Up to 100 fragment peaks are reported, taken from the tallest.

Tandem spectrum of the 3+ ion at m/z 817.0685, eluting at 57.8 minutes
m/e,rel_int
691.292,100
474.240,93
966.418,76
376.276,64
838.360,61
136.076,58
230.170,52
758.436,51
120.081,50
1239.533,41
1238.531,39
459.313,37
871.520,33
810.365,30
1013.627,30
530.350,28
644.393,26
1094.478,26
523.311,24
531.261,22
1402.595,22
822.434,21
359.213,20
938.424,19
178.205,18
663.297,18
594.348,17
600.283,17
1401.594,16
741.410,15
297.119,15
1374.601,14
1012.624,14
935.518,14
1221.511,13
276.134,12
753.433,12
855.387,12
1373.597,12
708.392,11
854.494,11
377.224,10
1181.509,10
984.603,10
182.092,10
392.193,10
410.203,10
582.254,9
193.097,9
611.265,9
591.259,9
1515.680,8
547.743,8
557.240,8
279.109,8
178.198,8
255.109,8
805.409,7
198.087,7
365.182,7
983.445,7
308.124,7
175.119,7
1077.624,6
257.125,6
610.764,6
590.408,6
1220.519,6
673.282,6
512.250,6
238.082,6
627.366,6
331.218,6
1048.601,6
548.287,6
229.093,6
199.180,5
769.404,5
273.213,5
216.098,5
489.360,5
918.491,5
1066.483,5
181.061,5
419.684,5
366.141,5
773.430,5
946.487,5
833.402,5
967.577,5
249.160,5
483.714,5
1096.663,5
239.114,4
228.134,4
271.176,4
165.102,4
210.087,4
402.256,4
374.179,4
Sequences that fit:
#1 (+229.16)-EN(+0.98)GC(+57.02)FQQSGYLLNNAM(+15.99)K(+229.16) 0.99
Precursor mass error: +0.7 ppm
Share of listed intensity explained: 74%
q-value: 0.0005
Source protein: Pregnancy zone protein (Pzp, Q61838)
Organism: Mus musculus
Neutral mass: 2448.184 Da
Stretches of unproven order: none
What each peak is: y(1) = 376.276, y(2) = 523.311, y(3) = 594.348, y(4) = 708.392, y(5) = 822.434, y(6) = 935.518, y(7) = 1048.601, b(1) = 359.213, b(2) = 474.240, b(3) = 531.261, b(4) = 691.292, b(5) = 838.360, b(6) = 966.418, b(7) = 1094.478, b(8) = 1181.509, b(9) = 1238.531, b(10) = 1401.594, y(2)-CH4SO = 459.313, y(3)-CH4SO = 530.350, y(4)-CH4SO = 644.393, y(5)-CH4SO = 758.436, y(5)-NH3 = 805.409, y(6)-CH4SO = 871.520, y(6)-NH3 = 918.491, y(7)-CH4SO = 984.603, b(4)-H2O = 673.282, b(9)-H2O = 1220.519, b(9)-NH3 = 1221.511, a(1) = 331.218, a(4) = 663.297, a(5) = 810.365, a(6) = 938.424, a(7) = 1066.483, a(10) = 1373.597, QS-H2O internal = 198.087, QS internal = 216.098, LN internal = 228.134, NN internal = 229.093, QQ internal = 257.125, FQ internal = 276.134, SGY internal = 308.124, immonium F = 120.081, immonium Y = 136.076, tag ion = 230.170, b(9) isotope = 1239.533, a(10) isotope = 1374.601, b(10) isotope = 1402.595

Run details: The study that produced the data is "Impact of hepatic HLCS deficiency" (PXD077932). The biological material was derived from Mus musculus. Experimental condition: run type: fraction series; material: liver; genotype: Hlcs floxed; time: 24 h fasted; tmt mix: eGFP-injected control and iCre-injected Hlcs liver knockout; fraction: 13. Peptides were produced with trypsin as the protease. The spectra come from Orbitrap Fusion Lumos, and fragmentation was by HCD.